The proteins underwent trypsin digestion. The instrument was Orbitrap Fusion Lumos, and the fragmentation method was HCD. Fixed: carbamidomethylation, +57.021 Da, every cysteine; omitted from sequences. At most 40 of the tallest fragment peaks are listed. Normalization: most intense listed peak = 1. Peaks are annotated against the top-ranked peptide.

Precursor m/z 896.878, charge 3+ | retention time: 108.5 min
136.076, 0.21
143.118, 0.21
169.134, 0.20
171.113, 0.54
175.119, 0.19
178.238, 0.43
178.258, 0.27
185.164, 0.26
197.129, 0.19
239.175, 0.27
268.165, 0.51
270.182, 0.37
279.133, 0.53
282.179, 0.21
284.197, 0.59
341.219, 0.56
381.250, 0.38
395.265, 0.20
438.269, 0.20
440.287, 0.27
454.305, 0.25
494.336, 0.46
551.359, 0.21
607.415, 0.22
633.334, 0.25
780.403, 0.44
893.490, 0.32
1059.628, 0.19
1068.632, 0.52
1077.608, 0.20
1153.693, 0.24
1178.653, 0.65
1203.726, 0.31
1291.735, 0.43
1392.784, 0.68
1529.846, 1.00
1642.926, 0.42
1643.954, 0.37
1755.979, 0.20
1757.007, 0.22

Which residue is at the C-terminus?
R (arginine).

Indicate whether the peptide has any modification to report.
Modifications to report: none.

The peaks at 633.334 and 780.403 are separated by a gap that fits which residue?
They sit 147.069 apart, and that matches phenylalanine (F) (residue mass 147.068).

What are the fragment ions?
175.119,y1 +R
633.334,y6
780.403,y7 +F
893.490,y8 +I
1077.608,y10 +AL
1178.653,y11 +T
1291.735,y12 +I
1392.784,y13 +T
1529.846,y14 +H
1642.926,y15 +I
1068.632,y20 2+
1153.693,y22 2+ +GL
171.113,b2 +VA
284.197,b3 +I
440.287,b5 +VG
1059.628,y20-H2O 2+
143.118,a2
169.134,PV-CO internal
197.129,PV internal
268.165,GLP internal
270.182,IVG internal
341.219,AIVG internal
381.250,LPVA internal
494.336,PVAIL internal
607.415,PVAILI internal

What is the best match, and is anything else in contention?
VAIVGLPVAILIHTITALIFATQASR
Estimated confidence: 99%
Runners-up: -

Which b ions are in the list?
b2, b3 and b5.